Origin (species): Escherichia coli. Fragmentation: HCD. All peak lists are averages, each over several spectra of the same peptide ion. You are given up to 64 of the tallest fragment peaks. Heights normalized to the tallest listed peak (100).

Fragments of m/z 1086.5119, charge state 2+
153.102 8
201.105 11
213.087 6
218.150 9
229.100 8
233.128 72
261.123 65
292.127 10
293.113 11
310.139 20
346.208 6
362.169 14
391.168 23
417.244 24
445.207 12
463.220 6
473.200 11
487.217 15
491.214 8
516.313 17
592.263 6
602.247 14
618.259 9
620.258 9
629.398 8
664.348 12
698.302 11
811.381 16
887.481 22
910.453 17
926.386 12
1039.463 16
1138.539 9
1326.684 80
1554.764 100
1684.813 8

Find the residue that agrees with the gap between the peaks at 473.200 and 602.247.
Gap: 129.047 | Match: glutamate (E) | Residue mass: 129.043

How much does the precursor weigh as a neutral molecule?
2171.009 Da = 2 × (m/z − 1.00728).

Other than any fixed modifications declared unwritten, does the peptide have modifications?
Yes. On the peptide: cyclisation to pyroglutamate on E1 and oxidation on M7.

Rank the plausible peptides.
{"E(pyro)TPYEPM(ox)PENVEEIVAQAK": 0.99}

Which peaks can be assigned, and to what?
y12 at 1326.684 | y4 at 417.244 | y8 at 887.481 | b3 at 310.139 | y5 at 516.313 | int(PYEP) at 487.217 | b5 at 602.247 | int(TPY) at 362.169 | a4 at 445.207 | int(PENVEE) at 698.302 | b4 at 473.200 | b3-H2O at 292.127 | y2 at 218.150 | int(TPYE) at 491.214 | y6 at 629.398 | b2 at 213.087 | y3 at 346.208